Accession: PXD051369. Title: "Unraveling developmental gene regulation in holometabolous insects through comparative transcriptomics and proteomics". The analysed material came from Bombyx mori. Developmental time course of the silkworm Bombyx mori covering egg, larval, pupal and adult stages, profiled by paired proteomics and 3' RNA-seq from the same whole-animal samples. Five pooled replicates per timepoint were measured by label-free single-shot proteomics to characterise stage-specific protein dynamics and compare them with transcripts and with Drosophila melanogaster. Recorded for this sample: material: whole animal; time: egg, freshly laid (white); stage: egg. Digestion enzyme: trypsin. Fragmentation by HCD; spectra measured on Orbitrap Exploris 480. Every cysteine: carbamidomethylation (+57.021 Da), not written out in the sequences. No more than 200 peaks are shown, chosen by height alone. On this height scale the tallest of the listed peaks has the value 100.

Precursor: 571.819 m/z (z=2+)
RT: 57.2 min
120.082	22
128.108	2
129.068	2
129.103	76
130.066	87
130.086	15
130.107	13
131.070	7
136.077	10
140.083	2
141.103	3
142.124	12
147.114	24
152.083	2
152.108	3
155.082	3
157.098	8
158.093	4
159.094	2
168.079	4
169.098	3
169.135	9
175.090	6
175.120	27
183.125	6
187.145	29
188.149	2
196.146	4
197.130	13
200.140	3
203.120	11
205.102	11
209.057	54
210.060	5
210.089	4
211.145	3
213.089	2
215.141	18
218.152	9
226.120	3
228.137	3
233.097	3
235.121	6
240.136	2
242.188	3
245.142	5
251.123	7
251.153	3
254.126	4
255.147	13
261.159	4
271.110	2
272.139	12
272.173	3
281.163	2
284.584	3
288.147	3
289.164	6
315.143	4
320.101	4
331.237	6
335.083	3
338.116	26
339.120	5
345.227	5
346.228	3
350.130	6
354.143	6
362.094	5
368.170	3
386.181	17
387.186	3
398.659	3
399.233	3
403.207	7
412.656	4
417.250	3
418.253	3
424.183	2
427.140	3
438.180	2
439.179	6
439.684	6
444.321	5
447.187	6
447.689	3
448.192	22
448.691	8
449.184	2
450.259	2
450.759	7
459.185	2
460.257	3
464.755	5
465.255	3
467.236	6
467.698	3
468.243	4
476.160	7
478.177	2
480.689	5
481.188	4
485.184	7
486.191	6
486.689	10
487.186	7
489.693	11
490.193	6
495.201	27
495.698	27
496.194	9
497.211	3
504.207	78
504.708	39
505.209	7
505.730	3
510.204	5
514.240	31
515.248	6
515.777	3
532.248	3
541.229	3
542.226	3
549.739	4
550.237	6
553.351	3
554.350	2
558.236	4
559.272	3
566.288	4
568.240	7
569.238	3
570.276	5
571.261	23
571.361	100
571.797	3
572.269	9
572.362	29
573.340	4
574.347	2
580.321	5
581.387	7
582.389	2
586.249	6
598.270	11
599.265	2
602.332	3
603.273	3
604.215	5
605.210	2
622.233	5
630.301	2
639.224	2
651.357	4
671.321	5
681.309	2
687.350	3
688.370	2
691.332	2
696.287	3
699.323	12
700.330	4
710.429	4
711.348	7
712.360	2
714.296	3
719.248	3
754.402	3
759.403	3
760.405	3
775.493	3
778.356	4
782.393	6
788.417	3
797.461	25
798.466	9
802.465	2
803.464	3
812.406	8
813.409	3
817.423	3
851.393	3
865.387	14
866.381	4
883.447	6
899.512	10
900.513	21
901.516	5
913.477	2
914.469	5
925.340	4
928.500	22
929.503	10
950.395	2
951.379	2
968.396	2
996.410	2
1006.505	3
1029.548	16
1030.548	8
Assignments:
  147.11 y1+ +K
  218.15 y2+ +A
  331.24 y3+ +L
  444.32 y4+ +I
  581.39 y5+ +H
  710.43 y6+ +E
  797.46 y7+ +S
  399.23 y7++
  928.50 y8+ +M
  464.76 y8++
  1029.55 y9+ +T
  215.14 b2+ +IT
  699.32 b6+
  812.41 b7+ +I
  129.10 y1-H2O+
  130.09 y1-NH3+
  200.14 y2-H2O+
  197.13 b2-H2O+
  681.31 b6-H2O+
  187.15 a2+
  671.32 a6+
  130.11 y1-H2O+ isotope
  188.15 a2+ isotope
  465.26 y8++ isotope
  582.39 y5+ isotope
  700.33 b6+ isotope
  798.47 y7+ isotope
  813.41 b7+ isotope
  929.50 y8+ isotope
  1030.55 y9+ isotope
Suggested sequence: ITMSEHILAK
Assignment confidence: 99%
Lower-ranked matches: none in contention
Modified residues: none | Chemical formula: C50H87N13O15S | Theoretical neutral mass: 1141.6165 Da | Matched intensity: 21% | Cleavages seen: 9 of 9 | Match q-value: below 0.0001